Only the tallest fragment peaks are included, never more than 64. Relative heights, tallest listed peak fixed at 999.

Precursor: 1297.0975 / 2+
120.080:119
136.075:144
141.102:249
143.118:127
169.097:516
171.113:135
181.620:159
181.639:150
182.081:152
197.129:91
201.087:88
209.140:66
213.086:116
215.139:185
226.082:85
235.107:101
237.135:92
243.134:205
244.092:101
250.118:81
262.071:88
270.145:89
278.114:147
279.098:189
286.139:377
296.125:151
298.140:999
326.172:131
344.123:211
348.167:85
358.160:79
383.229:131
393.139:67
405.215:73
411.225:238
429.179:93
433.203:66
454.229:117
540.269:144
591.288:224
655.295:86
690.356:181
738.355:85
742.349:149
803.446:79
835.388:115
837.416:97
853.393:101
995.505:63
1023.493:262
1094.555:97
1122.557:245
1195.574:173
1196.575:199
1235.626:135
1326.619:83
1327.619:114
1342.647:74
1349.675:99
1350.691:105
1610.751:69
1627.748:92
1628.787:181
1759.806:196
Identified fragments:
F immonium: 120.080
Y immonium: 136.075
a2: 143.118
b2: 171.113
y1: 182.081
y2-H2O: 278.114
y2-NH3: 279.098
b3: 286.139
y2: 296.125
PAE internal: 298.140
PDI internal: 326.172
NYD internal: 393.139
a4: 405.215
PAEI internal: 411.225
MPAE internal: 429.179
b4: 433.203
PDIQ internal: 454.229
PAEIE internal: 540.269
PDIQH internal: 591.288
PDIQHV internal: 690.356
y7: 835.388
b9: 1023.493
a10: 1094.555
b10: 1122.557
b11: 1235.626
b12: 1349.675
b14-NH3: 1610.751
b14: 1627.748
Shortlist:
1) GLDFPDIQHVINYDMPAEIENY	very high, 99%
PTMs: none
Elemental formula: C117H169N27O38S
Precursor mass error: -1.5 ppm
Explained intensity: 51%
Backbone bonds with an ion: 11 of 21

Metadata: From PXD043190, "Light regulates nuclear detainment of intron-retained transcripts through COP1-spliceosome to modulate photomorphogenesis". The sample is from Arabidopsis thaliana. Recorded for this sample: genotype: DCS2 overexpression (YFP tag); treatment: immunoprecipitation bait DCS2 (YFP tag). Proteins were cut into peptides with trypsin. The fragmentation method was HCD, and the measurements were made on Orbitrap Fusion.